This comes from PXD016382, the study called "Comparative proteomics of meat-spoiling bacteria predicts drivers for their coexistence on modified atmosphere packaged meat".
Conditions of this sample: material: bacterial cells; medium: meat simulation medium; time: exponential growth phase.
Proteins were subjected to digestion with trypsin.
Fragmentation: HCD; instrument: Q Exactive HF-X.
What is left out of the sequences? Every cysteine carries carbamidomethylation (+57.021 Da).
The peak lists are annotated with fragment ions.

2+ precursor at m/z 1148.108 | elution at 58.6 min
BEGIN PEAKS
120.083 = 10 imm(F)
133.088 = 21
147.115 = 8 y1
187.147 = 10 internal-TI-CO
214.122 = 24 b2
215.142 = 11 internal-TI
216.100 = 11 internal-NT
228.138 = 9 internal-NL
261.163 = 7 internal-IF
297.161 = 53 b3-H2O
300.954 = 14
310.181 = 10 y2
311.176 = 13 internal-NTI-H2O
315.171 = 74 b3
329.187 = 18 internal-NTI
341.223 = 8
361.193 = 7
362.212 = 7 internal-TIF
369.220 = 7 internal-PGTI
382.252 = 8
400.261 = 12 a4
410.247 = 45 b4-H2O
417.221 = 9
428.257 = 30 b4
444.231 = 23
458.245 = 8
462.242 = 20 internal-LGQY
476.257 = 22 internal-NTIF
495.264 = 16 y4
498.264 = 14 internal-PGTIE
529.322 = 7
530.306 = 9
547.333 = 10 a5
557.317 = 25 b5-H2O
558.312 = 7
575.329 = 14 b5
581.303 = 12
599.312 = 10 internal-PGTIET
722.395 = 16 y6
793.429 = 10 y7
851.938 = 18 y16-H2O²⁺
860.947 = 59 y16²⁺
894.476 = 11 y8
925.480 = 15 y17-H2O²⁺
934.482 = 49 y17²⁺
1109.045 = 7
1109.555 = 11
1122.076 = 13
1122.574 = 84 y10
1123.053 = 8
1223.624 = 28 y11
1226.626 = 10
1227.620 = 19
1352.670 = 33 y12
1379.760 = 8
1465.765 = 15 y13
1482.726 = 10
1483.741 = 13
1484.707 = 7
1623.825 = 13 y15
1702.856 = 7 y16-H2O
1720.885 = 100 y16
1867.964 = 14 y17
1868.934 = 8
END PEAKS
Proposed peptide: VNTIFPGTIETPMTANLGQYK 0.99
Molecular formula: C103H163N25O32S; Matched intensity: 80%; Bond coverage: 15 of 20; Neutral mass: 2294.201 Da